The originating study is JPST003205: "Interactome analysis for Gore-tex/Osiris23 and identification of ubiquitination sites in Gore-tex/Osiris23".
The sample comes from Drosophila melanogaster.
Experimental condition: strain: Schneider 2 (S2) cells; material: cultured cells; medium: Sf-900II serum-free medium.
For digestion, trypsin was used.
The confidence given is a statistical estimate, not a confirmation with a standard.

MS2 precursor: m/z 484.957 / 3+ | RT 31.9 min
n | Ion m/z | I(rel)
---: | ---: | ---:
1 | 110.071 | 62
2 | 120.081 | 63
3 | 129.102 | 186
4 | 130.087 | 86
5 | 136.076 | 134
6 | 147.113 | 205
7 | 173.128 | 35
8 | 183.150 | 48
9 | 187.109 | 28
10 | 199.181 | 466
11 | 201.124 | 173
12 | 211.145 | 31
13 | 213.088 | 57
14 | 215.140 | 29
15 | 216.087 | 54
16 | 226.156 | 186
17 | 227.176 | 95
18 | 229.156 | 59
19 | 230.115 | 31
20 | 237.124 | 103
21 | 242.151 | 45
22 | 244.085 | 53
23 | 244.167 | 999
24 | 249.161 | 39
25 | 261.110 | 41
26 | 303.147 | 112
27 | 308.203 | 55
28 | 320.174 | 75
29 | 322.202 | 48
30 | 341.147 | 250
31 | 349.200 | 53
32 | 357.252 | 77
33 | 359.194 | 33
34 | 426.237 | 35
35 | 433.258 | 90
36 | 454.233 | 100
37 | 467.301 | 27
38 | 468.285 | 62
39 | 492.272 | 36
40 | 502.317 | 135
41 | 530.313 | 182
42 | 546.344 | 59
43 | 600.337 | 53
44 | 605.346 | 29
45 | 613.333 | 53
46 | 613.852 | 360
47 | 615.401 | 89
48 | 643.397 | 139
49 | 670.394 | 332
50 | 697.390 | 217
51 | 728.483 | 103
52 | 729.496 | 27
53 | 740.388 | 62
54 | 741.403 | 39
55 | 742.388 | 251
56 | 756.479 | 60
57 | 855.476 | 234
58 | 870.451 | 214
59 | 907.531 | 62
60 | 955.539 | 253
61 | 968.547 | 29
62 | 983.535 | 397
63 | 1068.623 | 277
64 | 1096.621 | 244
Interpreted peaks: y1 147.113; y2 244.167; y3 357.252; y5 600.337; y6 697.390; y6++ 349.200; y8 907.531; y10++ 613.852; y11++ 670.394; b2 227.176; b4 546.344; b5 643.397; b5++ 322.202; b6 756.479; b9 1096.621; y1-H2O 129.102; y1-NH3 130.087; y2-H2O 226.156; y4-H2O 467.301; y4-NH3 468.285; a2 199.181; a5 615.401; a6 728.483; a9 1068.623; int(PI-CO) 183.150; int(PI) 211.145; int(PD) 213.088; int(QL) 242.151; int(YR) 320.174; int(PDQ) 341.147; int(LYR) 433.258; int(IPDQ) 454.233; int(LYRP) 530.313; imm Y 136.076
Leading candidate: ILYRPIPDQLPK
Assignment confidence: very high
Backbone bonds with an ion: 9 of 11
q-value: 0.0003
From protein: Prohibitin 1 (Phb1, P24156)
Position in protein: 94-105
Protein's organism: Drosophila melanogaster
Stretches of unproven order: Y3-R4, D8-Q9